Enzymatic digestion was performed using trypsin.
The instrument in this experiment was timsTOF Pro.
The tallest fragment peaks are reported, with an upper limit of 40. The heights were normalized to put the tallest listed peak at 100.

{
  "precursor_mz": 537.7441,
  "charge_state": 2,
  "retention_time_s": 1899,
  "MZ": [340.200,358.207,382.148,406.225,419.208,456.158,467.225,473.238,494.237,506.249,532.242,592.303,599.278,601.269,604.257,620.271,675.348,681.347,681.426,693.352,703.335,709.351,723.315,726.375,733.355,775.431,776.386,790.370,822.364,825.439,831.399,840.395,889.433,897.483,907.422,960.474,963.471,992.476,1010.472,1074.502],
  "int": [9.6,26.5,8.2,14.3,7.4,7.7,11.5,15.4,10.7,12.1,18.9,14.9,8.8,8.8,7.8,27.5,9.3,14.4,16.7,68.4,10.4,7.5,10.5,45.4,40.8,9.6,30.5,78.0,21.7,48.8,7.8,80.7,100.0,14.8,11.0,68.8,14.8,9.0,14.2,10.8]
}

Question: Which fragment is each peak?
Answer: {"y7": 840.40, "y6": 693.35, "y5": 592.30, "y4": 406.23, "y8^2+": 494.24, "y6-H2O": 675.35, "b3": 382.15}

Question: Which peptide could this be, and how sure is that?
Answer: SFM[Oxidation]TWATSK
Reliability: 0.99

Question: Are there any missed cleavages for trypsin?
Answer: No, none.